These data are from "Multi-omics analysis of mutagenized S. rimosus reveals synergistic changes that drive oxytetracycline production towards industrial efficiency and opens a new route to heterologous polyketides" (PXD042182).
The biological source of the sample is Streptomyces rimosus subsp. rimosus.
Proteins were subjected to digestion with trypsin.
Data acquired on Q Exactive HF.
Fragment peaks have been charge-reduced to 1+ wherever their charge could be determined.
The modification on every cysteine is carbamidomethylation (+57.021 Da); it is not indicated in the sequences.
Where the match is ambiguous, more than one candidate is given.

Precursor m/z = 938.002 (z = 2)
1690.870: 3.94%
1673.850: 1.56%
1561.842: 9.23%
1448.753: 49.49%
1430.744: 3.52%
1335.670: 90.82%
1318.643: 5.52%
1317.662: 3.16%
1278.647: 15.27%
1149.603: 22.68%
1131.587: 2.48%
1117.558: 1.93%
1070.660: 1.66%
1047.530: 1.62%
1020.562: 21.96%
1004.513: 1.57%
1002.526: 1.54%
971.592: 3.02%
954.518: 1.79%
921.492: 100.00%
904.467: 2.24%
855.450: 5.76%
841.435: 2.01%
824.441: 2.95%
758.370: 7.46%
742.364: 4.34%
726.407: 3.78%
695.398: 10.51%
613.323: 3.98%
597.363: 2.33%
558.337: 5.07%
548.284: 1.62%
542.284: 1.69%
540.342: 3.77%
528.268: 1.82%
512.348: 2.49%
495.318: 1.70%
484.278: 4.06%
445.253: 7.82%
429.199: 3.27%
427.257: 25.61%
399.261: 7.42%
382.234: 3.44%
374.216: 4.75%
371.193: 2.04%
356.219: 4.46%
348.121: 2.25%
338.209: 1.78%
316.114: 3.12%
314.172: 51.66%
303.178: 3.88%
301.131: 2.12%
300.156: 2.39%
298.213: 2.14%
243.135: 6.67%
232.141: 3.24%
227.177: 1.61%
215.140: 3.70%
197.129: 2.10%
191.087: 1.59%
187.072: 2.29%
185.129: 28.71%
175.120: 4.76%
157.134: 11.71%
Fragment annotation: 921.49 y9; 1335.67 y13; 314.17 b3; 1448.75 y14; 185.13 b2; 427.26 b4; 1149.60 y11; 1020.56 y10; 1278.65 y12; 157.13 a2; 695.40 y7; 1561.84 y15; 445.25 y5; 399.26 a4; 243.14 internal LE; 855.45 b8; 1318.64 y13-NH3; 558.34 y6; 175.12 y1; 374.22 y4; 356.22 internal LEI; 1690.87 y16; 303.18 y3; 726.41 b7; 540.34 b5; 215.14 internal LE-CO; 1430.74 b13; 429.20 internal LGEE; 232.14 y2; 1317.66 b12; 316.11 internal GEE; 824.44 y8; 512.35 a5; 1131.59 y11-H2O; 300.16 internal LGE; 597.36 b6; 187.07 internal GE; 904.47 y9-NH3; 197.13 internal VP; 954.52 b9; 338.21 internal LEI-H2O; 548.28 internal PEHLA; 227.18 internal IL; 1673.85 y16-NH3
Top candidate: ALEILGEEVPEHLAAAGR (confidence 0.99)
Mods: none | Chemical formula: C82H135N23O27 | Explained intensity: 91% | Cleavages seen: 16 of 17 | Protein match: Probable cell division protein WhiA (whiA, A0ABY3Z8Q2) | Location: 249-266 | Taxon: Streptomyces rimosus | Measured neutral mass: 1873.989 Da | Order not fixed by the main ion series: A1-L2